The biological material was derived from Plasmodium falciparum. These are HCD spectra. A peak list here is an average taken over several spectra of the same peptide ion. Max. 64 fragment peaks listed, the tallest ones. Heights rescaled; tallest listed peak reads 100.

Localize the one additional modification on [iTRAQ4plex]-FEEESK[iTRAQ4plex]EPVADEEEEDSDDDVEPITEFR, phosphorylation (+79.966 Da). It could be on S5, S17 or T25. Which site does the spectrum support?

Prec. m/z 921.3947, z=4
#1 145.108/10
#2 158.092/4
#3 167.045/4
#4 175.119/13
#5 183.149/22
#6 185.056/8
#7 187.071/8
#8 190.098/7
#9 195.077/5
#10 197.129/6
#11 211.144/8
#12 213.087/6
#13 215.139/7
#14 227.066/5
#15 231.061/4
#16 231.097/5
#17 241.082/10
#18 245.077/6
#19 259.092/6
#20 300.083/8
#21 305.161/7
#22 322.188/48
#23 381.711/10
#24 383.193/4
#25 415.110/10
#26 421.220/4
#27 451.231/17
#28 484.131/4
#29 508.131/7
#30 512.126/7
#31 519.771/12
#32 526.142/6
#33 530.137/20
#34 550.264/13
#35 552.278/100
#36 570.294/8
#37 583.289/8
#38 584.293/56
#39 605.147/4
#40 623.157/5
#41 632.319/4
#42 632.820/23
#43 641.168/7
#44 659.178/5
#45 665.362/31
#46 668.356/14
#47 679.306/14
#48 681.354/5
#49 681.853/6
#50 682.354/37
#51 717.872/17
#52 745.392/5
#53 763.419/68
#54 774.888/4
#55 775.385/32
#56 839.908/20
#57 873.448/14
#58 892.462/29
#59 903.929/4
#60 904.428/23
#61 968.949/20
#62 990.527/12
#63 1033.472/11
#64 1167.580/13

Ion(s) y4 at 552.278, y5 at 665.362 and y8 at 990.527: match for S17, no match for T25. There is a fit between b7++ at 584.293, b9++ at 682.354 and b11++ at 775.385 and S17, and none between b7++ at 584.293, b9++ at 682.354 and b11++ at 775.385 and S5. Site = S17; peptide = [iTRAQ4plex]-FEEESK[iTRAQ4plex]EPVADEEEEDS[Phospho]DDDVEPITEFR.

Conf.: 0.99
Ion assignments:
* 145.108 = intact tag
* 158.092 = y1-NH3
* 175.119 = y1
* 183.149 = int PI-CO
* 187.071 = int AD
* 197.129 = int PV
* 211.144 = int PI
* 213.087 = int TE-H2O
* 215.139 = int IT
* 227.066 = int DE-H2O
* 231.061 = int DD
* 231.097 = int TE
* 241.082 = int EE-H2O
* 245.077 = int DE
* 259.092 = int EE
* 305.161 = y2-NH3
* 322.188 = y2
* 381.711 = y6++
* 383.193 = int PVAD
* 421.220 = b2
* 451.231 = y3
* 519.771 = b6++
* 550.264 = b3
* 552.278 = y4
* 584.293 = b7++
* 632.820 = b8++
* 665.362 = y5
* 679.306 = b4
* 682.354 = b9++
* 717.872 = b10++
* 745.392 = y6-NH3
* 775.385 = b11++
* 839.908 = b12++
* 873.448 = y7-H2O
* 904.428 = b13++
* 968.949 = b14++
* 990.527 = y8
* 1033.472 = b15++
* 1167.580 = b7